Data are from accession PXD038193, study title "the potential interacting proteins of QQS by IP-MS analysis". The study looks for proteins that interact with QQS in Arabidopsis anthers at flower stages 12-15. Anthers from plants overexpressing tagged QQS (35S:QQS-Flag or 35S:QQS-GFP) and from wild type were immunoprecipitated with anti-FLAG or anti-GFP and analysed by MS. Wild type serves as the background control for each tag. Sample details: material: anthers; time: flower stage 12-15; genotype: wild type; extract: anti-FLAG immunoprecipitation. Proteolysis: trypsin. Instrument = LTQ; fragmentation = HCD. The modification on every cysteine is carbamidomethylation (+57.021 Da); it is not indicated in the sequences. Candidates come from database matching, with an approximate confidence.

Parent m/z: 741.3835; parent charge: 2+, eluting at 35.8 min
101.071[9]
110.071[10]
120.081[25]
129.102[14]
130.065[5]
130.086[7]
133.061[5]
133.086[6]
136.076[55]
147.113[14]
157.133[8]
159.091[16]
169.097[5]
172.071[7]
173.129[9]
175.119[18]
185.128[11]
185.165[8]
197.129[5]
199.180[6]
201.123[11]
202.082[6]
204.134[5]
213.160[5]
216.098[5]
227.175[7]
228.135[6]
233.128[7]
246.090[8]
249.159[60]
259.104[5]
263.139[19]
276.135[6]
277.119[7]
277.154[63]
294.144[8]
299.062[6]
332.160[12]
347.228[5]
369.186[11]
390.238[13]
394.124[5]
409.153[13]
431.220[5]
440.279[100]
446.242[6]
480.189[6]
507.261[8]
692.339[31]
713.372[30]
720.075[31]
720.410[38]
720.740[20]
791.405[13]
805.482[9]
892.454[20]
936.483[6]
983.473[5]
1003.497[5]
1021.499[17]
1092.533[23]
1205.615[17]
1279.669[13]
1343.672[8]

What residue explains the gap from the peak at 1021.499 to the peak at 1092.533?
A residue mass of 71.037, that of alanine (A), matches the observed gap of 71.034.

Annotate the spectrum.
y1 at 147.11, y3 at 347.23, y4 at 507.26, y6 at 692.34, y7 at 791.41, y8 at 892.45, y9 at 1021.50, y10 at 1092.53, y11 at 1205.62, b2 at 277.15, b3 at 390.24, y1-H2O at 129.10, y1-NH3 at 130.09, a2 at 249.16, immonium Q at 101.07, immonium Y at 136.08

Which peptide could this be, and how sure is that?
YLLAETVGQCSLK 99%

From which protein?
Polypyrimidine tract-binding protein homolog 2 (At5g53180, Q9FGL9), residues 179 to 191 (other genes whose proteins hold it: 4).

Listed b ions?
b2 and b3.

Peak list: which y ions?
y1, y3, y4, y6, y7, y8, y9, y10 and y11.

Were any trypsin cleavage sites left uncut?
No, none.